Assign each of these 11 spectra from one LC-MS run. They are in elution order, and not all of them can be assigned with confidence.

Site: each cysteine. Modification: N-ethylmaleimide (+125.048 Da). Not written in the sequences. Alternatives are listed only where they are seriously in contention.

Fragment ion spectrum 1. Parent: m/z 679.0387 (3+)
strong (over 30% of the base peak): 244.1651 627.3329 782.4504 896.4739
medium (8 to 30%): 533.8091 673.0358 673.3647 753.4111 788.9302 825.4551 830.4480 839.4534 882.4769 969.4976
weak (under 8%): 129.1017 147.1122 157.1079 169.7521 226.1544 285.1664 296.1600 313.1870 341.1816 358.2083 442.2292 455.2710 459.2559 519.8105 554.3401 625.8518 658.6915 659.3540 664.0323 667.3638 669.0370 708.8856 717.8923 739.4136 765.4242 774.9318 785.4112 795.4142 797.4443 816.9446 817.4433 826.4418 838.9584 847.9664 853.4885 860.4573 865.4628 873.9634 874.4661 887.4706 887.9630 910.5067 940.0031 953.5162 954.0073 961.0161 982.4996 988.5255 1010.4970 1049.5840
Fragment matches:
129.1017  y1-H2O
147.1122  y1
226.1544  y2-H2O
244.1651  y2
285.1664  b2
341.1816  y3-NH3
358.2083  y3
442.2292  y4-NH3
455.2710  b4
459.2559  y4
533.8091  b10++
554.3401  b5
625.8518  b12++
627.3329  y13++
673.0358  precursor-H2O+++
673.3647  precursor-NH3+++
708.8856  b14-H2O++
717.8923  b14++
753.4111  b15++
765.4242  b7-NH3
782.4504  b7
785.4112  y8
788.9302  b16++
826.4418  y17++
830.4480  b17-H2O++
839.4534  b17++
853.4885  b8
887.4706  b18-H2O++
887.9630  b18-NH3++
896.4739  b18++
910.5067  b9
940.0031  y19++
969.4976  y10
1049.5840  b10-NH3
Proposed peptides:
  RQVAVLDAGRPSPSAATNPK | 0.99
Elemental formula: C86H147N29O28
Calculated monoisotopic mass: 2034.0970 Da
Matched intensity: 80%
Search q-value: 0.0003

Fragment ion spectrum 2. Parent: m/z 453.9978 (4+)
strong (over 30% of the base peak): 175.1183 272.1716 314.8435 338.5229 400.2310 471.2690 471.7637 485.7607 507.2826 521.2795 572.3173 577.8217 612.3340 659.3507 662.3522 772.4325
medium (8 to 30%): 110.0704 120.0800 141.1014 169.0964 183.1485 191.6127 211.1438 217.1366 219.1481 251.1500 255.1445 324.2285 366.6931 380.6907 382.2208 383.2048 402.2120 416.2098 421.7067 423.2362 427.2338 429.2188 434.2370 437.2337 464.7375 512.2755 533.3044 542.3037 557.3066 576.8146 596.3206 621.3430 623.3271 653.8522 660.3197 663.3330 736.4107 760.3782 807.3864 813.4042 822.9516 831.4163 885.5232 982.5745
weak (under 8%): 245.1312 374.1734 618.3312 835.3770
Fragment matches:
110.0704  H immonium
141.1014  a2
169.0964  b2
175.1183  y1
183.1485  internal PL-CO
211.1438  internal PL
251.1500  internal LH
255.1445  y2-NH3
272.1716  y2
324.2285  internal PLL
382.2208  y3-H2O
383.2048  y3-NH3
400.2310  y3
416.2098  b8++
464.7375  b9++
471.2690  y4
512.2755  b10-H2O++
521.2795  b10++
572.3173  y5
577.8217  b11++
612.3340  b12-H2O++
621.3430  b12++
659.3507  y6
772.4325  y7
813.4042  b8-H2O
822.9516  y15++
831.4163  b8
885.5232  y8
982.5745  y9
Proposed peptides:
  APTSLHSHPLLSTAQPR | 0.99
Elemental formula: C79H129N25O24
Calculated monoisotopic mass: 1811.9642 Da
Matched intensity: 57%
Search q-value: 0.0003
Source protein: Ribosome biogenesis protein NOP53 (Rt10032_c01g0018, A0A511K6M2)
Taxon: Rhodotorula toruloides

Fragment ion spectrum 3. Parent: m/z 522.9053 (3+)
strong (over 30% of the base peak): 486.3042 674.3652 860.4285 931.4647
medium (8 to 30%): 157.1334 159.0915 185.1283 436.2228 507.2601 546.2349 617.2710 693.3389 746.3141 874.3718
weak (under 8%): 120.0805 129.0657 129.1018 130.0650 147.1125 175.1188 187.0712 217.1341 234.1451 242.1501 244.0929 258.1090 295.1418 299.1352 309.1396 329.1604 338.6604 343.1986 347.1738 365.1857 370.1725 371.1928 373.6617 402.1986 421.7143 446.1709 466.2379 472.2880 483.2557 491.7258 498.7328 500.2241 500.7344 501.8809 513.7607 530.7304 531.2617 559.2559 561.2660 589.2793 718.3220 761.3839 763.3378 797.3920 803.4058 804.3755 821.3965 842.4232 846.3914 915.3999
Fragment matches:
129.1018  y1-H2O
147.1125  y1
159.0915  W immonium
234.1451  y2
309.1396  b5++
329.1604  internal WAA
338.6604  y6-NH3++
347.1738  y6++
365.1857  y3
373.6617  b6++
402.1986  y7-H2O++
436.2228  y4
507.2601  y5
530.7304  b8++
546.2349  b4
589.2793  a5
617.2710  b5
693.3389  y6
718.3220  a6
746.3141  b6
804.3755  y7-NH3
821.3965  y7
874.3718  b7
Proposed peptides:
  MREEAEQWAAMSK | 0.99
Elemental formula: C65H103N19O22S2
Calculated monoisotopic mass: 1565.6966 Da
Matched intensity: 31%
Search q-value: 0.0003
Probably mixed in: IAGEGMPITR (2+, m/z 522.78): y1 175.1188, b2 185.1283, b3 242.1501, b4 371.1928, y4 486.3042, b6 559.2559, y6 674.3652, y7 803.4058, y8 860.4285, y9 931.4647

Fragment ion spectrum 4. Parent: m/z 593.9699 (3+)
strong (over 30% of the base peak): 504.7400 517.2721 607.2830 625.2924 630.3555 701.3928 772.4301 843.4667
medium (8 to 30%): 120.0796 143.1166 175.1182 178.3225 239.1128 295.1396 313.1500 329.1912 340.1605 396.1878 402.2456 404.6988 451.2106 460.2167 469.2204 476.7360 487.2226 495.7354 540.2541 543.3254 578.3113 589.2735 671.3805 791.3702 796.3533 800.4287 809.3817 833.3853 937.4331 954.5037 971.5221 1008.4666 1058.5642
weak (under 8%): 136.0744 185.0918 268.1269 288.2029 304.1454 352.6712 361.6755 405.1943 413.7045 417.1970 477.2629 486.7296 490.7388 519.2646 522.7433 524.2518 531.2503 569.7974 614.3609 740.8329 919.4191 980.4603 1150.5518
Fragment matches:
175.1182  y1
185.0918  internal PS
239.1128  b2
288.2029  y2
304.1454  b6-H2O++
313.1500  b6++
340.1605  b3
352.6712  b7-H2O++
361.6755  b7++
396.1878  b8-H2O++
402.2456  y3
405.1943  b8++
460.2167  b9-H2O++
469.2204  b9++
477.2629  y9-H2O++
495.7354  b10-H2O++
504.7400  b10++
517.2721  y4
524.2518  b5
531.2503  b11-H2O++
540.2541  b11++
569.7974  y11-NH3++
578.3113  y11++
607.2830  b6-H2O
625.2924  b6
630.3555  y5
701.3928  y6
772.4301  y7
791.3702  b8-H2O
809.3817  b8
843.4667  y8
919.4191  b9-H2O
937.4331  b9
954.5037  y9-NH3
971.5221  y9
1008.4666  b10
1058.5642  y10
1150.5518  b12
Proposed peptides:
  THTPSTPSQAAALDNLR | 0.99
Elemental formula: C74H122N24O27
Calculated monoisotopic mass: 1778.8911 Da
Matched intensity: 77%
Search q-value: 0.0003

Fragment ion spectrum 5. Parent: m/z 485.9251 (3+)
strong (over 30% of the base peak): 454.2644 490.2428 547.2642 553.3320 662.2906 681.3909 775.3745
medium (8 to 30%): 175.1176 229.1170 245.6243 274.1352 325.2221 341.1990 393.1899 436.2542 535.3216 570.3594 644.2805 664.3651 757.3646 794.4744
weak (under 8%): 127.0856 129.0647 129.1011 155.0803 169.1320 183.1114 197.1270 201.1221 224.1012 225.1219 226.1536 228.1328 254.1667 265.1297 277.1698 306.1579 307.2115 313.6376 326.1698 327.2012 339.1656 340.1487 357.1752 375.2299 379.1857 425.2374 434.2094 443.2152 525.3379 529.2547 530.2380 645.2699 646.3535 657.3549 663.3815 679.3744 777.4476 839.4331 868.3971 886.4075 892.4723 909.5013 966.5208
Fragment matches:
127.0856  internal GP-CO
155.0803  internal GP
169.1320  internal PV-CO
175.1176  y1
197.1270  internal PV
201.1221  internal VE-CO
226.1536  b2
228.1328  internal VQ
229.1170  internal VE
245.6243  y4++
265.1297  y5-H2O++
274.1352  y5++
277.1698  b5++
306.1579  y2
307.2115  b3-H2O
325.2221  b3
326.1698  internal PVE
339.1656  internal EVQ-H2O
341.1990  b6++
357.1752  internal EVQ
379.1857  y7-H2O++
393.1899  y3
425.2374  internal PVEV
436.2542  b4-H2O
443.2152  y8-H2O++
454.2644  b4
490.2428  y4
525.3379  a5
529.2547  y5-H2O
530.2380  y5-NH3
535.3216  b5-H2O
547.2642  y5
553.3320  b5
644.2805  y6-H2O
645.2699  y6-NH3
662.2906  y6
663.3815  b6-H2O
664.3651  b6-NH3
681.3909  b6
757.3646  y7-H2O
775.3745  y7
777.4476  b7-NH3
794.4744  b7
886.4075  y8-NH3
892.4723  b8-NH3
909.5013  b8
966.5208  b9
Proposed peptides:
  KPVEVQLDGPSMR | 0.99
Elemental formula: C62H106N18O20S
Calculated monoisotopic mass: 1454.7551 Da
Matched intensity: 90%
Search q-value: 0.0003

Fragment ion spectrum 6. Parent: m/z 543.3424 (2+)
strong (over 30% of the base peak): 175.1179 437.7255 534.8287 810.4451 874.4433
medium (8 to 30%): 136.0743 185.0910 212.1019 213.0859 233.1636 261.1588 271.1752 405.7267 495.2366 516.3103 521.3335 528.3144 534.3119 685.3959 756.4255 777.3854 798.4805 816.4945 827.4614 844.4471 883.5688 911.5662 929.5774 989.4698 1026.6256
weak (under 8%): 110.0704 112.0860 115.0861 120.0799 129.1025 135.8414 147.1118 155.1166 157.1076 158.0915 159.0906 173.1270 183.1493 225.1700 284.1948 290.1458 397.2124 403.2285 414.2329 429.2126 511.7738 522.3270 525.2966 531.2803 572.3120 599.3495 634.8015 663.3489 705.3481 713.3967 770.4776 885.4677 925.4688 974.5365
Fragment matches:
112.0860  R-NH3 immonium
157.1076  y1-H2O
158.0915  y1-NH3
175.1179  y1
271.1752  y2-NH3
534.8287  precursor-NH3++
572.3120  b5
685.3959  b6
798.4805  b7
816.4945  y7
883.5688  a8
911.5662  b8
929.5774  y8
Proposed peptides:
  RLNTSLLLR | 0.90
Elemental formula: C47H88N16O13
Calculated monoisotopic mass: 1084.6717 Da
Matched intensity: 32%
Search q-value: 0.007

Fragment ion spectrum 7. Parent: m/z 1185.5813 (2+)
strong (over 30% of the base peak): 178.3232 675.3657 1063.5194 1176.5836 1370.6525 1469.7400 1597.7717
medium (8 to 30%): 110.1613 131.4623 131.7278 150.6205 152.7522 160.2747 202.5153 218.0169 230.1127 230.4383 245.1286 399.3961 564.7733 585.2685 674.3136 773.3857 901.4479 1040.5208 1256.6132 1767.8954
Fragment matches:
230.1127  internal TQ
245.1286  b2
585.2685  b5-H2O
674.3136  b6
675.3657  y6
773.3857  b7
901.4479  b8
1040.5208  y9
1063.5194  y19++
1176.5836  precursor-H2O++
1256.6132  y11
1370.6525  y12
1469.7400  y13
1597.7717  y14
1767.8954  y16
Proposed peptides:
  MIETQAVQVNTDVEHGLEQTK | 0.90
Elemental formula: C99H164N28O37S
Calculated monoisotopic mass: 2369.1533 Da
Matched intensity: 72%
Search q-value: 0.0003
Source protein: t-SNARE coiled-coil homology domain-containing protein (AAT19DRAFT_9127, A0A2T0AJ83)
Taxon: Rhodotorula toruloides

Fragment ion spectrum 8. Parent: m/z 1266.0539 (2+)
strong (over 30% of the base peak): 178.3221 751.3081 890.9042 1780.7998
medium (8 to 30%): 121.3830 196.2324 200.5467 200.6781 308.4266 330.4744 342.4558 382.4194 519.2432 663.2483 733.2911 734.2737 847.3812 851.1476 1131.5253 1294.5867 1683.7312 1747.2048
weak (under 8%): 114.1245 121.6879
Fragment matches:
519.2432  y5
663.2483  b6-NH3
733.2911  b7-H2O
734.2737  b7-NH3
751.3081  b7
847.3812  y8
890.9042  y16++
1131.5253  y11
1294.5867  y12
1683.7312  y15
1780.7998  y16
Proposed peptides:
  ATMFDNAPPEYYGNLAEQGEEGK | 0.90
Elemental formula: C110H159N27O40S
Calculated monoisotopic mass: 2530.0958 Da
Matched intensity: 67%
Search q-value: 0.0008

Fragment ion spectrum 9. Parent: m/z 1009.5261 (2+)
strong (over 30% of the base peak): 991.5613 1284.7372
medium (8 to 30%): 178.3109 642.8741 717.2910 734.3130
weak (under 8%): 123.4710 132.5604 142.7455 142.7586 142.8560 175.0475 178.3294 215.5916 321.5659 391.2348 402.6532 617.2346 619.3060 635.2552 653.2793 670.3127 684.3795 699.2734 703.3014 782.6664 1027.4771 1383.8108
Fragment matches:
391.2348  internal PPVP
617.2346  b7-H2O
635.2552  b7
642.8741  y12++
670.3127  b8-CH4SO
684.3795  y6
717.2910  b8-NH3
734.3130  b8
991.5613  y9
1027.4771  b11
1284.7372  y12
1383.8108  y13
Proposed peptides:
  NASGM[Oxidation]SAVPPVPPLPNGLQR | 0.60

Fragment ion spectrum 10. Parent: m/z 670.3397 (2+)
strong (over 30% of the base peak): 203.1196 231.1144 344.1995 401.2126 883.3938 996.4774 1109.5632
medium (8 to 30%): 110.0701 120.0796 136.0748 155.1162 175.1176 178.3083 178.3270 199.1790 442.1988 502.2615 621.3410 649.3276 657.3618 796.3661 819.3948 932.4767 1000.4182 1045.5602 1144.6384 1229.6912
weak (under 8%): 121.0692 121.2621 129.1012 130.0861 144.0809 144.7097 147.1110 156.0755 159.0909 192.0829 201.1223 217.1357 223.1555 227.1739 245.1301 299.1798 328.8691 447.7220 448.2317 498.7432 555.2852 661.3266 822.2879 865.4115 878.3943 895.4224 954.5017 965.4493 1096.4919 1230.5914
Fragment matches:
120.0796  F immonium
175.1176  y1
199.1790  internal II-CO
201.1223  internal IS
203.1196  a2
217.1357  internal MI-CO
227.1739  internal II
231.1144  b2
245.1301  internal MI
344.1995  b3
401.2126  y3
442.1988  y7++
498.7432  y8++
502.2615  y4
555.2852  y9++
649.3276  y5
661.3266  precursor-H2O++
796.3661  y6
819.3948  y7-CH4SO
883.3938  y7
932.4767  y8-CH4SO
996.4774  y8
1045.5602  y9-CH4SO
1109.5632  y9
Proposed peptides:
  VMIISM[Oxidation]FTPER | 0.99
Elemental formula: C59H98N14O17S2
Calculated monoisotopic mass: 1338.6676 Da
Matched intensity: 72%
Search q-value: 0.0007

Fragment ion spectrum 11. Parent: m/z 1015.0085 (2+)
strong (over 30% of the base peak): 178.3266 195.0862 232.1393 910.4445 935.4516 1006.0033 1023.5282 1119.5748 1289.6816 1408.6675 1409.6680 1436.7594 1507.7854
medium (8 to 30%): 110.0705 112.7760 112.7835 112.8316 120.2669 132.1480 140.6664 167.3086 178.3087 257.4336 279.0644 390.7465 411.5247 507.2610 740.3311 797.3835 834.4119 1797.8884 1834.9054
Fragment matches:
110.0705  H immonium
195.0862  b2
232.1393  y2
740.3311  b7
834.4119  y8
910.4445  b9
935.4516  y9
1006.0033  precursor-H2O++
1023.5282  b10
1119.5748  y11
1289.6816  y13
1436.7594  y14
1507.7854  y15
1797.8884  b18
1834.9054  y18
Proposed peptides:
  HGPTEAFGLIATGPAVYDGR | 0.90
Elemental formula: C91H137N25O28
Calculated monoisotopic mass: 2028.0065 Da
Matched intensity: 65%
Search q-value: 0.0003

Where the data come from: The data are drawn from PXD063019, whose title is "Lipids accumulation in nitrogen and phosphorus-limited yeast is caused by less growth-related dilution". Species in the dataset: Yarrowia lipolytica and Rhodotorula toruloides. The sample: strain: IFO0880; material: cells; method: label-free data-dependent acquisition, Orbitrap Fusion Lumos. The digestion used trypsin. Which fragmentation method? HCD.